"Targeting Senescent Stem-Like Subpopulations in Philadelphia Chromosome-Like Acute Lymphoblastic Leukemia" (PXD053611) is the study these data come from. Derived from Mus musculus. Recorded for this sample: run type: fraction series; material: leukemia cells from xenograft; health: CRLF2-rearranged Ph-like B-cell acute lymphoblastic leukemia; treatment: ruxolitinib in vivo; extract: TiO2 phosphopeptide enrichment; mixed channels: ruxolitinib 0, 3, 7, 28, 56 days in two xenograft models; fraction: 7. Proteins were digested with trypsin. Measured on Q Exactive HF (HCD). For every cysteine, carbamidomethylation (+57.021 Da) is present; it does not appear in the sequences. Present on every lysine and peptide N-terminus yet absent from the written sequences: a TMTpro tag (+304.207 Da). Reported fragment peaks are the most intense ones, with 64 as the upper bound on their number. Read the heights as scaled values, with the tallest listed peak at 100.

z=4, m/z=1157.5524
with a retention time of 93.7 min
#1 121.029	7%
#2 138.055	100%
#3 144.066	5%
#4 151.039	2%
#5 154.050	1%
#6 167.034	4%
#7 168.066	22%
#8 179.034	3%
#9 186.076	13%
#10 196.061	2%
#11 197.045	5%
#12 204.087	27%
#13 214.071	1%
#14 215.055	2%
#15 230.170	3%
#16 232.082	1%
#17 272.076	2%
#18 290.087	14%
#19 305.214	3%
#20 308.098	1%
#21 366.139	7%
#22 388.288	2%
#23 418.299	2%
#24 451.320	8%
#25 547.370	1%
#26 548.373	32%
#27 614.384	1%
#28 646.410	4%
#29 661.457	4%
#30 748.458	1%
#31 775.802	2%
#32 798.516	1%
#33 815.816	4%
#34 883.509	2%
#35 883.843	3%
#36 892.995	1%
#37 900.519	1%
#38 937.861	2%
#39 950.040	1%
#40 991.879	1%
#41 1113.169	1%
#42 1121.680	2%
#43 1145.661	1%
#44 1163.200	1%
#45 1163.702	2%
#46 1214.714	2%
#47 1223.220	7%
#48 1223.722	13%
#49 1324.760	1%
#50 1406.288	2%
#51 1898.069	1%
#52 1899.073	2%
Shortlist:
- LLDLSRNNLTHLPK with an N-glycan of about 2385 Da, composition not settled (confidence 90%)
Observed mass: 4626.180 Da
Fragment assignments:
mz,ion
138.055,HexNAc fragment oxonium
144.066,HexNAc fragment oxonium
168.066,HexNAc-2H2O oxonium
186.076,HexNAc-H2O oxonium
204.087,HexNAc oxonium
305.214,cleaved tag
366.139,HexHexNAc oxonium
418.299,b1+
451.320,y1+
548.373,y2+
646.410,b3+
661.457,y3+
798.516,y4+
815.816,Y1+++
883.509,Y2+++
883.843,Y2+++ 13C
1121.680,Y0++
1223.220,Y1++
1223.722,Y1++ 13C
1324.760,Y2++